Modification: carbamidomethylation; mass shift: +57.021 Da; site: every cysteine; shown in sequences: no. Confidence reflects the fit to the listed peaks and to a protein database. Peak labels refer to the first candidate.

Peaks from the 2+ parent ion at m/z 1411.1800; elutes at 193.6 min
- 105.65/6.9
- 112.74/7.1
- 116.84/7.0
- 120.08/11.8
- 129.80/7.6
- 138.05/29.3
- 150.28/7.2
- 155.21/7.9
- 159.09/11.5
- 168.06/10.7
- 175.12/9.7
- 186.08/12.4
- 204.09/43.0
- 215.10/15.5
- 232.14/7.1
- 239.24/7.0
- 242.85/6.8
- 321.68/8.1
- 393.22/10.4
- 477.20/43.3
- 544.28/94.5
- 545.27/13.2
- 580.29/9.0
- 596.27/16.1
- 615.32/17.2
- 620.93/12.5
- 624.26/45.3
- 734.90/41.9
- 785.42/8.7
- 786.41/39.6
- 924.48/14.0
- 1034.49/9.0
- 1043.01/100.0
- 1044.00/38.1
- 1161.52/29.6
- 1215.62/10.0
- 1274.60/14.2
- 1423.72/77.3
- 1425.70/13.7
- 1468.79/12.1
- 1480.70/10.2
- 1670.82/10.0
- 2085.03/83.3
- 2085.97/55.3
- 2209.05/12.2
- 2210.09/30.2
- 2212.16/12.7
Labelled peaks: 175.12 is y1 +R | 232.14 is y2 +G | 544.28 is y5 +PSQ | 615.32 is y6 +A | 785.42 is y8 +GL | 1161.52 is y11 +SCQ(deam) | 1274.60 is y12 +I | 2085.03 is y20 | 1043.01 is y20(2+) | 215.10 is b2 +DV | 477.20 is b4 +FD | 624.26 is b5 +F | 1034.49 is y20-17(2+) | 596.27 is a5 | 120.08 is Imm-F
Putative peptide: DVFDFIPGSDQLNVISCQ(deam)GLAPSQGR
Confidence: 90%
Modified residues: deamidation on Q18; Formula: C122H189N33O42S; Precursor error: +2.3 ppm; Explained intensity: 46%; Stretches of unproven order: D1-V2, F3-D4, P7-V14, S16-Q18, G19-L20, P22-Q24

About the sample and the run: Derived from Homo sapiens. Conditions of this sample: material: formalin-fixed paraffin-embedded tumor tissue; clinical group: diffuse large B-cell lymphoma; mixed: patient tumor and super-SILAC cell line standard; extract: tryptic peptides, strong anion exchange fractionation. Digestion protease: trypsin. Fragmented by HCD.